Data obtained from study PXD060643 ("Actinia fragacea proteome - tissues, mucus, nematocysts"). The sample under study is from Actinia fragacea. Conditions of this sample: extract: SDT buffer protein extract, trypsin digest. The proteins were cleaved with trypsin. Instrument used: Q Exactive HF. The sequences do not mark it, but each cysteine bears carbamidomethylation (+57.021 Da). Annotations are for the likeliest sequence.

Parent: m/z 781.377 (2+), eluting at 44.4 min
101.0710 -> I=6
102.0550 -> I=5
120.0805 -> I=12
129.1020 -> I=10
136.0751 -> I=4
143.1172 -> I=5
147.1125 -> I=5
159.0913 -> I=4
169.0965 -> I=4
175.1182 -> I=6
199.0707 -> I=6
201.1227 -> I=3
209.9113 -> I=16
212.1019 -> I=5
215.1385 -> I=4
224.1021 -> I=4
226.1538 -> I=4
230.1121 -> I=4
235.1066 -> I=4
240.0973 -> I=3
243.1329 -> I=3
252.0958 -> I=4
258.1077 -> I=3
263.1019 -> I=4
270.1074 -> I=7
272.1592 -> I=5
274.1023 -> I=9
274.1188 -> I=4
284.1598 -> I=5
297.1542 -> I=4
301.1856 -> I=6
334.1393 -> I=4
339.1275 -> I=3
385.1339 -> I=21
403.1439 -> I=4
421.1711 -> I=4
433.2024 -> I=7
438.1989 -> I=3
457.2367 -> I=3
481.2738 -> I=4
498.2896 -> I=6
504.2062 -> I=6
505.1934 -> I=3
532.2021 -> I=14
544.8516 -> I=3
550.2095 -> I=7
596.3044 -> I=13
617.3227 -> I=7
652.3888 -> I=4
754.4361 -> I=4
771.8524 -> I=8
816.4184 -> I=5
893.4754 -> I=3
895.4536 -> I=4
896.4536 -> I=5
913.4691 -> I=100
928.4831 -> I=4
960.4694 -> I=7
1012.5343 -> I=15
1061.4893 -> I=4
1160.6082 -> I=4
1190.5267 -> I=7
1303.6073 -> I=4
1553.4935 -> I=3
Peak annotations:
- 101.0710: immonium Q
- 102.0550: a1
- 120.0805: immonium F
- 129.1020: y1-H2O
- 147.1125: y1
- 169.0965: int(PA)
- 199.0707: b2-H2O
- 235.1066: int(DF-CO)
- 263.1019: int(DF)
- 270.1074: b3-H2O
- 274.1023: int(SAD)
- 297.1542: int(PAQ)
- 334.1393: int(ADF)
- 385.1339: b4-H2O
- 403.1439: b4
- 421.1711: int(SADF)
- 433.2024: y4
- 457.2367: y9++
- 481.2738: int(PAQAL)
- 532.2021: b5-H2O
- 550.2095: b5
- 596.3044: int(PAQALD)
- 617.3227: y6
- 816.4184: y8
- 895.4536: y9-H2O
- 896.4536: y9-NH3
- 913.4691: y9
- 1012.5343: y10
Leading candidate: ESADFVPAQALDGNK [99%]
Modified residues: none
Matched intensity: 63%
Bonds covered: 7 of 14
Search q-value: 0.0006
Order not fixed by the main ion series: E1-D4, A8-Q9, A10-L11, D12-N14